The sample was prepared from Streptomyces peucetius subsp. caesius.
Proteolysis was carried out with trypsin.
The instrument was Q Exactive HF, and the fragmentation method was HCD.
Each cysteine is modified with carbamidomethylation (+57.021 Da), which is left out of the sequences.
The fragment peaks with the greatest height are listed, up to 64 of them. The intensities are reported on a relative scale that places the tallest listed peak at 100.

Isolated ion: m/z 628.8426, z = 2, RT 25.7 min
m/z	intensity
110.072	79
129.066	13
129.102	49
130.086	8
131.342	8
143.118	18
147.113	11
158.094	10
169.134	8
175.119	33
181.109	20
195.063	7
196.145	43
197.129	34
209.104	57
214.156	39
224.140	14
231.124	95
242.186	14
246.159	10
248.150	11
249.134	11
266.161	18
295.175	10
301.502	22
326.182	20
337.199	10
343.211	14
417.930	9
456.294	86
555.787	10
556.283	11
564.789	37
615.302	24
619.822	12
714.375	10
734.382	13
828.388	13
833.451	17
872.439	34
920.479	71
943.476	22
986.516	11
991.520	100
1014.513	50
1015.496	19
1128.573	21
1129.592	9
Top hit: KHASVYDLPAR
Estimated confidence: 0.99
Alternative assignments: none close
Modified residues: none
Elemental formula: C56H89N17O16
Monoisotopic mass: 1255.6673 Da
Precursor mass error: +2.6 ppm
Explained intensity: 52%
Bonds covered: 9 of 10
Order not fixed by the main ion series: Y6-D7
Marked peaks: 991.520 [y(9)], 456.294 [y(4)], 110.072 [H immonium], 920.479 [y(8)], 209.104 [internal HA], 564.789 [y(10)++], 175.119 [y(1)], 1128.573 [y(10)], 326.182 [y(3)-NH3], 181.109 [internal HA-CO], 266.161 [b(2)], 833.451 [y(7)], 343.211 [y(3)], 734.382 [y(6)], 556.283 [y(10)-NH3++], 248.150 [b(2)-H2O], 249.134 [b(2)-NH3], 337.199 [b(3)], 246.159 [y(2)], 158.094 [y(1)-NH3], 555.787 [y(10)-H2O++]